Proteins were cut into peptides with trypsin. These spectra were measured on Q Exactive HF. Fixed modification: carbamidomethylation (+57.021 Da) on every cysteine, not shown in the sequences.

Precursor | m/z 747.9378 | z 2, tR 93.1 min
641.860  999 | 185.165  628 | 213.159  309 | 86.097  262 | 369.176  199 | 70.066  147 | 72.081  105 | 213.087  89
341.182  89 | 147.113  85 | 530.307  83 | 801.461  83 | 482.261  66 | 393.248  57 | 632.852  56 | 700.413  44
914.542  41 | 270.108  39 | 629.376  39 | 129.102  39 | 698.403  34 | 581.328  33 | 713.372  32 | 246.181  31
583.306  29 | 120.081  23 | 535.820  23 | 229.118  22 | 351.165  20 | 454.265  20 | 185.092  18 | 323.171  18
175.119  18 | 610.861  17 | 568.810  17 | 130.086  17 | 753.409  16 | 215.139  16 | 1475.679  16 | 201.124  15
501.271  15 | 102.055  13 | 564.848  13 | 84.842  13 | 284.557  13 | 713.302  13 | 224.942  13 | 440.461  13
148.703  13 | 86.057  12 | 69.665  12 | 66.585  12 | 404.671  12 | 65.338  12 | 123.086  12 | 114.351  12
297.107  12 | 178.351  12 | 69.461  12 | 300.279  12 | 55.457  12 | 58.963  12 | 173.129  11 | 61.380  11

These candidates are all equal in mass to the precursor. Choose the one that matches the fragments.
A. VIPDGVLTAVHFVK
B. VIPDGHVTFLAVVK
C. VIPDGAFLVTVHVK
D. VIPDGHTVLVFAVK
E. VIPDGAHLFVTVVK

A = VIPDGVLTAVHFVK.

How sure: confident, 99%
Peak identities: y1 = 147.113, y2 = 246.181, y3 = 393.248, y4 = 530.307, y5 = 629.376, y6 = 700.413, y7 = 801.461, y8 = 914.542, y10^2 = 535.820, y12^2 = 641.860, y13^2 = 698.403, b2 = 213.159, b5 = 482.261, b6 = 581.328, y1-18 = 129.102, y1-17 = 130.086, y12-18^2 = 632.852, a2 = 185.165, a5 = 454.265, internal PD-28 = 185.092, internal PD = 213.087, internal LT = 215.139, internal PDG = 270.108, internal PDGV = 369.176, internal PDGVLT = 583.306, imm P = 70.066, imm V = 72.081, imm L/I = 86.097, imm F = 120.081